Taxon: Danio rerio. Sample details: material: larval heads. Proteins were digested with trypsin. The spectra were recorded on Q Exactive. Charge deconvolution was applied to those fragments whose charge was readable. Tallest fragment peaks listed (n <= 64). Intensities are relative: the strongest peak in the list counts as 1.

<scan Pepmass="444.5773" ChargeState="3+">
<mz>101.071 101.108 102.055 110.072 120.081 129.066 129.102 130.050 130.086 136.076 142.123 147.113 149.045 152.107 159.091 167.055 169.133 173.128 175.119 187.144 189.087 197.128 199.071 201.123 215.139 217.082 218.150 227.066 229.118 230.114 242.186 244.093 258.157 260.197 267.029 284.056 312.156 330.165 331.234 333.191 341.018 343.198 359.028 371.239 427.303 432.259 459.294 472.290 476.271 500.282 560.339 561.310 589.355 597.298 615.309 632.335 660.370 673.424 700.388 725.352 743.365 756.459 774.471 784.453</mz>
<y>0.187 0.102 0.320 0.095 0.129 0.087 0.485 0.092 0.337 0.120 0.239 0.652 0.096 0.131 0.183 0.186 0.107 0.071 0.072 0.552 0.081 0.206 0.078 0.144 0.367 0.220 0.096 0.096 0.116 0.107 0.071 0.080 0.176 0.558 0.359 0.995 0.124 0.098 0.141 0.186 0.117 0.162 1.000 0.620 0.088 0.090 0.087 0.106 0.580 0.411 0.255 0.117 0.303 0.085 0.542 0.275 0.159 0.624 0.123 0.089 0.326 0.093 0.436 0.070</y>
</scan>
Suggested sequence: RTLEDQLSEIK (0.99)
Modifications: none
Formula: C56H98N16O21
Monoisotopic mass: 1330.7092 Da
Error: +0.6 ppm
Intensity explained: 41%
Marked peaks: 147.113 -> y1 +K; 260.197 -> y2 +I; 476.271 -> y4 +SE; 589.355 -> y5 +L; 258.157 -> b2 +RT; 371.239 -> b3 +L; 500.282 -> b4 +E; 615.309 -> b5 +D; 743.365 -> b6 +Q; 129.102 -> y1-H2O; 130.086 -> y1-NH3; 242.186 -> y2-H2O; 700.388 -> y6-NH3; 597.298 -> b5-H2O; 725.352 -> b6-H2O; 472.290 -> a4; 312.156 -> internal-LSE-H2O; 330.165 -> internal-LSE; 101.071 -> Q immonium; 101.108 -> K immonium; 102.055 -> E immonium